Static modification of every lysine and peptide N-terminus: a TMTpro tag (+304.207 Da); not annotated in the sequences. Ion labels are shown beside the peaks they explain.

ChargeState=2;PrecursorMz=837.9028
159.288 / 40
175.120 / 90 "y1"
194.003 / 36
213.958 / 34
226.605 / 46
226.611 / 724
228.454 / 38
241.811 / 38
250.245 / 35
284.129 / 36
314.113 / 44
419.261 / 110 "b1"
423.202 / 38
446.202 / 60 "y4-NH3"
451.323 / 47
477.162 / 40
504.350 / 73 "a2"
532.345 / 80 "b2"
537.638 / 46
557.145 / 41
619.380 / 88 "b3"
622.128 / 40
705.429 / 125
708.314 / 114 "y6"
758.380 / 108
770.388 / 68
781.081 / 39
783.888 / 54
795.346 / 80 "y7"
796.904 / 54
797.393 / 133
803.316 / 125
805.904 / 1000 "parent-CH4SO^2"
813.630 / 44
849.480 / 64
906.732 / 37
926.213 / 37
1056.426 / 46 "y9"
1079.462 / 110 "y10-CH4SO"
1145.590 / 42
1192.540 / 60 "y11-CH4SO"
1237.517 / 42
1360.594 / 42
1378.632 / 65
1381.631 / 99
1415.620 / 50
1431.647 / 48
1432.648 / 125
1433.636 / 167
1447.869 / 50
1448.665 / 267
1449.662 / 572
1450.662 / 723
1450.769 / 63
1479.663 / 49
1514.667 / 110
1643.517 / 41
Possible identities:
  NISNM[+15.9949]SNMNSSR [0.90]
PTMs: oxidation on M5; Molecular formula: C58[13C]7H112N20[15N]2O25S2; Monoisotopic mass: 1673.7786 Da; Precursor error: +7.4 ppm; Explained intensity: 29%; Bonds covered: 6 of 11; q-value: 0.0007; Source protein: Glutamate receptor ionotropic, NMDA 2A (Grin2a, P35436); Protein positions: 903-914; Observed mass: 1673.791 Da

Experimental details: Sample: Mus musculus. Conditions of this sample: run type: fraction series; material: neocortex; fraction: basic pH fraction 54. enzyme=trypsin. Spectra from Orbitrap Exploris 480, fragmentation method HCD.